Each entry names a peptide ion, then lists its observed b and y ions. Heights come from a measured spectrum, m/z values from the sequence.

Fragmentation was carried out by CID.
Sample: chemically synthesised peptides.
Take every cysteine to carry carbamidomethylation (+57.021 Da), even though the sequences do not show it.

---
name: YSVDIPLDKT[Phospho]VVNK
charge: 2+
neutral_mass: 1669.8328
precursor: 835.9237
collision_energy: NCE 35
peak_mz: [1093.565,578.282,465.198,996.513,661.342,1410.692,603.828,768.402,1206.649,459.293,788.419,360.224,754.392,705.849,261.156,710.876,1031.541,762.871,903.446,498.760,675.335,1524.734,883.428,547.286,1311.623,251.103,1212.555,442.218,516.274,640.307,656.315,1321.676,606.781]
intensity: [1000,290,270,270,200,170,150,150,140,130,130,110,110,100,90,90,90,80,80,70,70,60,50,40,40,30,30,20,20,20,20,20,10]
assignment: ["y9","b5","b4","y8","y11²⁺","b12","y10²⁺","y6","y10","y4","b7","y3","y13²⁺","b12²⁺","y2","y12²⁺","b9","b13²⁺","b8","y8²⁺","b6","b13","y7","y9²⁺","b11","b2","b10","y7²⁺","b9²⁺","y5","b11²⁺","y11","b10²⁺"]

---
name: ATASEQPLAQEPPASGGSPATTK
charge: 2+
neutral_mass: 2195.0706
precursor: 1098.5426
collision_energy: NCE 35
peak_mz: [1070.548,1126.537,1608.823,1199.590,869.436,805.405,1327.649,997.495,1398.686,718.373,517.298,1391.680,588.262,798.399,973.495,1679.787,1478.712,804.915,976.982,1012.500,661.352,933.466,1592.755,876.442,1223.590]
intensity: [1000,330,260,220,160,150,120,110,110,90,80,60,50,50,50,50,40,30,30,30,20,20,20,10,10]
assignment: ["y12","b11","y17","y13","b9","y9","y14","b10","y15","y8","y5","b14","b6","b8","y11","b18","b15","y17²⁺","y20²⁺","y21²⁺","y7","y19²⁺","b17","y10","b12"]

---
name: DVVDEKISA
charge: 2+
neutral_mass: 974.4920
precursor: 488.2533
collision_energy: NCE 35
peak_mz: [761.404,662.336,215.103,381.206,799.420,314.171,177.087,547.309,443.729,886.452,418.266,429.198,558.241,686.336,290.171,430.740]
intensity: [1000,600,490,260,250,190,110,110,90,70,60,50,50,30,20,20]
assignment: ["y7","y6","b2","y7²⁺","b7","b3","y2","y5","b8²⁺","b8","y4","b4","b5","b6","y3","y8²⁺"]